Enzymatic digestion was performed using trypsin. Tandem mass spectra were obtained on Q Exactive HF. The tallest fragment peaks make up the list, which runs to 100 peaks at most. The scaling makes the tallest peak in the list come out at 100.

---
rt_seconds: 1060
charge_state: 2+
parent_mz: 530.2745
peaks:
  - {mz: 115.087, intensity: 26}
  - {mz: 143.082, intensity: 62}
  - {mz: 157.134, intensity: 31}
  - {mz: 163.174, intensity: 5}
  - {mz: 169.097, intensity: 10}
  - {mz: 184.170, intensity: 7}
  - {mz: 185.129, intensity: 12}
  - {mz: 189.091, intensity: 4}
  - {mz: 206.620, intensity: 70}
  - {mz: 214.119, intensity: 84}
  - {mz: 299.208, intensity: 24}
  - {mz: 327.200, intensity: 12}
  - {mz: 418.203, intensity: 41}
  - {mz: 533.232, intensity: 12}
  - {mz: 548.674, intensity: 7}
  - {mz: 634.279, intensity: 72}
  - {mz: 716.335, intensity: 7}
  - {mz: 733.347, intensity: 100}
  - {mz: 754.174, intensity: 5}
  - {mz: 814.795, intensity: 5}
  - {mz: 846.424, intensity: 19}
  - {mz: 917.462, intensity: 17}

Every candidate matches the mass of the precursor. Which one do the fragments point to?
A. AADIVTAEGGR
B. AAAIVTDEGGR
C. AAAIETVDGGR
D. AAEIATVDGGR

B, sequence AAAIVTDEGGR. b and y ions matched to peaks: 3 for A, 9 for B, 6 for C and 2 for D.

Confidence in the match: secure, 99%
Interpreted peaks:
115.087 a2
143.082 b2
157.134 int. AI-CO
185.129 int. AI
214.119 b3
299.208 a4
327.200 b4
418.203 y4
533.232 y5
634.279 y6
733.347 y7
846.424 y8
917.462 y9